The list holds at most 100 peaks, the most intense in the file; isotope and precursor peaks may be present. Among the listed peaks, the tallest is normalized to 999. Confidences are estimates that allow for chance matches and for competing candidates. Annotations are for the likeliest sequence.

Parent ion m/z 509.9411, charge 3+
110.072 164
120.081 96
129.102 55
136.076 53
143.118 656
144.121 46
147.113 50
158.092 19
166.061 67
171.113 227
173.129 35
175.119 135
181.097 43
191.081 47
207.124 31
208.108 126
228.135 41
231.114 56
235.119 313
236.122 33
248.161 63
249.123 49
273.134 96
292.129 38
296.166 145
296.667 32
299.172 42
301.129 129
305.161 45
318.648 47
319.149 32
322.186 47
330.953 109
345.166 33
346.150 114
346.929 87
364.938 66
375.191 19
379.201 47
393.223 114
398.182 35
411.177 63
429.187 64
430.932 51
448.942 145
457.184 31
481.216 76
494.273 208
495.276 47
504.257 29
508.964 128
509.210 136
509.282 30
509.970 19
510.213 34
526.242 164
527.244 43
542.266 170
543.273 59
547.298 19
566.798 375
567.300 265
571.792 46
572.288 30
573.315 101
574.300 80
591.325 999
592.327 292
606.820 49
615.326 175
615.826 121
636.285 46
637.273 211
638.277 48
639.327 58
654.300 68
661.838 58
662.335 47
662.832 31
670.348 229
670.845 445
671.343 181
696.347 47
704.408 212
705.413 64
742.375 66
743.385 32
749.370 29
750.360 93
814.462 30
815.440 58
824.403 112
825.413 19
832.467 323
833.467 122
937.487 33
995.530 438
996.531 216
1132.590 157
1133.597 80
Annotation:
| m/z | ion |
|---|---|
| 110.072 | Imm-H |
| 120.081 | Imm-F |
| 136.076 | Imm-Y |
| 143.118 | a2 |
| 144.121 | a2+i |
| 158.092 | y1-NH3 |
| 171.113 | b2 |
| 175.119 | y1 |
| 207.124 | int(PH-CO) |
| 228.135 | int(VQ) |
| 235.119 | int(PH) |
| 236.122 | int(PH)+i |
| 273.134 | int(HY-CO) |
| 292.129 | int(YQ) |
| 296.166 | y5(2+) |
| 296.667 | y5(2+)+i |
| 299.172 | b3 |
| 301.129 | int(HY) |
| 305.161 | y2-NH3 |
| 322.186 | y2 |
| 379.201 | b4-NH3 |
| 393.223 | y3 |
| 398.182 | int(PHY) |
| 429.187 | int(HYQ) |
| 494.273 | y4 |
| 495.276 | y4+i |
| 526.242 | int(QPHY) |
| 527.244 | int(QPHY)+i |
| 566.798 | y9(2+) |
| 567.300 | y9(2+)+i |
| 573.315 | y5-H2O |
| 574.300 | y5-NH3 |
| 591.325 | y5 |
| 592.327 | y5+i |
| 615.326 | y10(2+) |
| 615.826 | y10(2+)+i |
| 639.327 | int(PHYQL) |
| 670.348 | y11-H2O(2+) |
| 670.845 | y11-NH3(2+) |
| 671.343 | y11-NH3(2+)+i |
| 696.347 | b6 |
| 704.408 | y6 |
| 705.413 | y6+i |
| 814.462 | y7-H2O |
| 815.440 | y7-NH3 |
| 824.403 | b7 |
| 825.413 | b7+i |
| 832.467 | y7 |
| 833.467 | y7+i |
| 937.487 | b8 |
| 995.530 | y8 |
| 996.531 | y8+i |
| 1132.590 | y9 |
| 1133.597 | y9+i |
Best candidate: AVQPHYQLPTAFR (very high, 99%)
PTMs: none
Calculated mass: 1526.7994 Da
Mass error: +1.4 ppm
Explained intensity: 74%
Backbone bonds with an ion: 11 of 12
Source protein: Xaa-Arg dipeptidase (PM20D2, Q8IYS1)
Observed mass: 1526.801 Da

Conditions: Taxon: Homo sapiens. Fragmentation was carried out by HCD.